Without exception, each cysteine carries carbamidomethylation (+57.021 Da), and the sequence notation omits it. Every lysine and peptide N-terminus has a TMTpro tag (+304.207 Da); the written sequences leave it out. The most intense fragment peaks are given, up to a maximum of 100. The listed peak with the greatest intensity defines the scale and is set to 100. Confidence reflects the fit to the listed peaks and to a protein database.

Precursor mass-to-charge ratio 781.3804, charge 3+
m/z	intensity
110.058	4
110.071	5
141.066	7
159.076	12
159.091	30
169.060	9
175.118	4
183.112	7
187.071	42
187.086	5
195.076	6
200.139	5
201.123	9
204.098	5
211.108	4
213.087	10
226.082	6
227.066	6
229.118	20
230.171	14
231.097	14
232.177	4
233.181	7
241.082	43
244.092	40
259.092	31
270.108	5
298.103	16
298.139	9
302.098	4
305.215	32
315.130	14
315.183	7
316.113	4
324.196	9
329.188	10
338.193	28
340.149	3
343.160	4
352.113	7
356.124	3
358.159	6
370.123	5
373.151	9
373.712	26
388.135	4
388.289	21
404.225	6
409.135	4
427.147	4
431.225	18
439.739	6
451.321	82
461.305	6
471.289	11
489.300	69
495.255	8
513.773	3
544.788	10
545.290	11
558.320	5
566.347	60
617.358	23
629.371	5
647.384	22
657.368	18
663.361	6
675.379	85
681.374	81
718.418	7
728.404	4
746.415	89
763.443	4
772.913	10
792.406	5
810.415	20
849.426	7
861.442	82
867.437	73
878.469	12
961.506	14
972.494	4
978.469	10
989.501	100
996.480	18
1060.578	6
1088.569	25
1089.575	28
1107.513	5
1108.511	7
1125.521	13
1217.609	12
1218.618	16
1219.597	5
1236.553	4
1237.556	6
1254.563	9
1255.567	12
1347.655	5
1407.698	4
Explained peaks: 451.321: y1, 566.347: y2, 681.374: y3, 810.415: y4, 867.437: y5, 996.480: y6, 1125.521: y7, 1254.563: y8, 489.300: b2, 675.379: b3, 746.415: b4, 861.442: b5, 989.501: b6, 1088.569: b7, 1217.609: b8, 663.361: y3-H2O, 792.406: y4-H2O, 849.426: y5-H2O, 978.469: y6-H2O, 1107.513: y7-H2O, 1236.553: y8-H2O, 471.289: b2-H2O, 657.368: b3-H2O, 728.404: b4-H2O, 461.305: a2, 647.384: a3, 718.418: a4, 961.506: a6, 1060.578: a7, 159.076: internal AD-CO, 187.071: internal AD, 201.123: internal VE-CO, 211.108: internal VE-H2O, 229.118: internal VE, 231.097: internal EE-CO, 241.082: internal EE-H2O, 244.092: internal DQ, 259.092: internal EE, 298.103: internal EEG-H2O, 302.098: internal GED, 315.130: internal ADQ, 316.113: internal EEG, 340.149: internal VEE-H2O, 343.160: internal DQV, 358.159: internal VEE, 370.123: internal EEE-H2O, 373.151: internal WAD, 388.135: internal EEE, 159.091: immonium W, 305.215: cleaved tag, 1089.575: b7 isotope, 1108.511: y7-H2O isotope, 1218.618: b8 isotope, 1237.556: y8-H2O isotope, 1255.567: y8 isotope
Leading candidate: PSWADQVEEEGEDDK (99%)
Modifications: only the fixed ones; Formula: C88[13C]14H154N20[15N]4O38; Theoretical neutral mass: 2341.1207 Da; Mass error: -0.6 ppm; Matched intensity: 78%; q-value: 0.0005; From protein: Eukaryotic translation initiation factor 3 subunit G (EIF3G, O75821); Residues: 10-24; Measured neutral mass: 2341.119 Da; Order not shown by the fragments: P1-S2

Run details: The origin of the sample is Homo sapiens. Experimental condition: material: cells. Digestion: trypsin. Precursors were fragmented using HCD.